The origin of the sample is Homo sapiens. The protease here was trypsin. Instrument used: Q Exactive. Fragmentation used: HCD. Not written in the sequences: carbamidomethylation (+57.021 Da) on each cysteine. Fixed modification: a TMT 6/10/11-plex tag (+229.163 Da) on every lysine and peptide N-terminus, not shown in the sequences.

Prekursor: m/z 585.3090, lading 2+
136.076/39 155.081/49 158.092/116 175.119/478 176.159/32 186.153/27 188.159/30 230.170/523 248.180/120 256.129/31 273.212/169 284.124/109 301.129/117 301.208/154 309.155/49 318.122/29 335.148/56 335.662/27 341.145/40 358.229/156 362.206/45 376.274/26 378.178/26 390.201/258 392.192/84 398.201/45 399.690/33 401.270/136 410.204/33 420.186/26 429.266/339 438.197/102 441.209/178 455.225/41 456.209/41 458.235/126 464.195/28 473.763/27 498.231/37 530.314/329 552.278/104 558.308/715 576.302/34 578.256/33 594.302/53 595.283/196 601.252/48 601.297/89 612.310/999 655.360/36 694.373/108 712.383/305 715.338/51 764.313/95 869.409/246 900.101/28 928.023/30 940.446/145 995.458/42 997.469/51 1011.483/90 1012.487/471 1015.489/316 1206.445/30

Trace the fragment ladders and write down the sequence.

For precursor m/z 585.3090 and charge 2+: neutral mass 1168.603 Da.

y series read C-terminus first; origin at water plus a proton (19.018):
y1 175.119: +156.101 = R
y ion 458.235: +283.116 = a mass that would fit P + W
y ion 612.310: +154.075 = a mass that would fit G + P
y ion 869.409: +257.099 = a mass that would fit A + W, or C(+57.02) + P, or E + Q
How far from the last y ion to MH+? 300.20 = A with the terminal +229.16

b ladder, starting at 1.007 for a proton, read from the N-terminus:
b1 301.208: +300.201 = A with the terminal +229.16
b2 358.229: +57.021 = G
b3 429.266: +71.037 = A
b4 558.308: +129.042 = E
b5 655.360: +97.052 = P
b6 712.383: +57.023 = G

So far the sequence reads AGAEPG[283.116 Da]R, with masses in place of the unread parts.

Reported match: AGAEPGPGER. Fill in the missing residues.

283.116 Da is PGE, whose residues add up to 283.117.
Total: 1168.604 Da calculated, 1168.603 Da from the precursor.

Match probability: 99%
Annotation: int. PG at 155.081, y1-NH3 at 158.092, y1 at 175.119, tag ion at 230.170, a1 at 273.212, int. EPG at 284.124, b1 at 301.208, int. PGPG at 309.155, int. GPGE at 341.145, b2 at 358.229, a3 at 401.270, b3 at 429.266, int. PGPGE at 438.197, y4-NH3 at 441.209, y4 at 458.235, y5-NH3 at 498.231, a4 at 530.314, b4 at 558.308, prec-H2O++ at 576.302, y6-H2O at 594.302, y6-NH3 at 595.283, y6 at 612.310, b5 at 655.360, b6-H2O at 694.373, b6 at 712.383, y9 at 869.409